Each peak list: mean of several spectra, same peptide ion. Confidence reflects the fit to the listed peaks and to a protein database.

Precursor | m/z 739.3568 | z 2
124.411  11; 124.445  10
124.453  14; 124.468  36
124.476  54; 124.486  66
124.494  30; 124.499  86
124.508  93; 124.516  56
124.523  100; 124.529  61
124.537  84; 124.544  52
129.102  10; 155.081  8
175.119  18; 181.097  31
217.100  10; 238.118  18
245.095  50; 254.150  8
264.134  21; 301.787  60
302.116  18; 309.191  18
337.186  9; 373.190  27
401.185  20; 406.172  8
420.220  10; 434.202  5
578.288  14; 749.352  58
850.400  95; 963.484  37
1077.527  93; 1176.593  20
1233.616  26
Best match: M[Oxidation]PGVNLTGNSASGTR
Posterior probability: 99%
Modified residues: oxidation on M1; Share of listed intensity explained: 39%; Bond coverage: 9 of 14; Residues the ladder does not order: M1-P2, G8-N9, S10-A11, S12-T14
Identified fragments: {"y9": 850.400, "y11": 1077.527, "y8": 749.352, "b2": 245.095, "y10": 963.484, "b2-CH4SO": 181.097, "a4": 373.190, "y13": 1233.616, "b4": 401.185, "y12": 1176.593, "b3-CH4SO": 238.118, "b3": 302.116, "y1": 175.119, "y6": 578.288, "y4": 420.220, "a2": 217.100, "b4-CH4SO": 337.186, "internal PGV": 254.150}

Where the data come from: organism=Escherichia coli. Fragmentation type: HCD.